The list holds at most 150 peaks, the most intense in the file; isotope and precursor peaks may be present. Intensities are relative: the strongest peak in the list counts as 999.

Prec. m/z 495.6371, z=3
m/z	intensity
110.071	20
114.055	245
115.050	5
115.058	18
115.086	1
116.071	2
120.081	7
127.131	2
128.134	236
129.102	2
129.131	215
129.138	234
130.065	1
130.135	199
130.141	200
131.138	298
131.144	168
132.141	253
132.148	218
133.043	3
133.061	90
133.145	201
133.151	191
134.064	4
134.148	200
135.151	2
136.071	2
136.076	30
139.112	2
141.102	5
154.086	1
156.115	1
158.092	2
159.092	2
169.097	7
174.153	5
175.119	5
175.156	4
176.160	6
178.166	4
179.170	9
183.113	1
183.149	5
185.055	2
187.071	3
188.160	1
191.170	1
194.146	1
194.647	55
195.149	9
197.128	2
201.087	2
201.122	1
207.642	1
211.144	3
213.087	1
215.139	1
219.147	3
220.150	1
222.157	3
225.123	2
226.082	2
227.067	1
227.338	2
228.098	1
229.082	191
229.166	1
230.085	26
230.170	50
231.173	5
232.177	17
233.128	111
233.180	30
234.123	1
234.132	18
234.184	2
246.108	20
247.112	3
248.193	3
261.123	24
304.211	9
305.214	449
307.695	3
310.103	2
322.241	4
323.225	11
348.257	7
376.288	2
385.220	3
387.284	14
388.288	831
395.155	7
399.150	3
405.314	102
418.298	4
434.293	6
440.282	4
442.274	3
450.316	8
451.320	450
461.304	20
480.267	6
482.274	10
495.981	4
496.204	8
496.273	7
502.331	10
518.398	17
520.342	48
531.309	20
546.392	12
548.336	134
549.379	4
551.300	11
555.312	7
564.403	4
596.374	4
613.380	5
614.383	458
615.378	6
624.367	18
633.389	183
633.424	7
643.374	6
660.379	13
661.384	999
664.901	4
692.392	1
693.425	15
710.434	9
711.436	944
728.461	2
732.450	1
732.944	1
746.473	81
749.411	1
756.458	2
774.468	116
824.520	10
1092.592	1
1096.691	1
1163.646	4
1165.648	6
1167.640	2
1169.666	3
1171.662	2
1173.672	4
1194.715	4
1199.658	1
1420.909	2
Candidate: (+42.01)-ADK(+304.21)LPYK(+304.21)
Est. probability: 0.99
Elemental formula: C57[13C]14H115N11[15N]4O18
Calculated mass: 1483.8896 Da
Precursor mass error: -0.1 ppm
Share of listed intensity explained: 82%
Bond coverage: 6 of 6
Species: Rattus norvegicus
What each peak is:
661.384  b3
711.436  y3
614.383  y2
451.320  y1
305.214  tag ion
131.138  reporter
132.141  reporter
114.055  b1
128.134  reporter
129.138  reporter
132.148  reporter
129.131  reporter
133.145  reporter
134.148  reporter
130.141  reporter
130.135  reporter
229.082  b2
133.151  reporter
633.389  a3
131.144  reporter
548.336  int(DK(+304.21))
774.468  b4
233.128  int(PY-CO)
746.473  a4
520.342  int(DK(+304.21)-CO)
136.076  imm Y
230.085  b2 isotope
261.123  int(PY)
234.132  int(PY-CO) isotope
115.058  b1 isotope
518.398  int(K(+304.21)L-CO)
693.425  y3-H2O
546.392  int(K(+304.21)L)
824.520  y4
643.374  b3-H2O
434.293  y1-NH3
183.149  int(LP-CO)
596.374  y2-H2O
307.695  y2²⁺
211.144  int(LP)
127.131  reporter
201.087  a2
135.151  reporter
756.458  b4-H2O

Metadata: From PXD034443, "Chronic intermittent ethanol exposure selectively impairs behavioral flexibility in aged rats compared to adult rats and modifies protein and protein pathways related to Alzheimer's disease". This sample is of Rattus norvegicus origin. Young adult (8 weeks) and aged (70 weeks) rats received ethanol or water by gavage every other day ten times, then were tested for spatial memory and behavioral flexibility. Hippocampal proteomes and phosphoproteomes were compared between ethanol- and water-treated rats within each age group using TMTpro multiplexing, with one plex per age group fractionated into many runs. Conditions of this sample: material: hippocampus; time: aged (70 weeks old at start); tmt mix: ethanol gavage and water gavage rats; fraction: 4. The proteins were cleaved with trypsin. The instrument used was Q Exactive HF.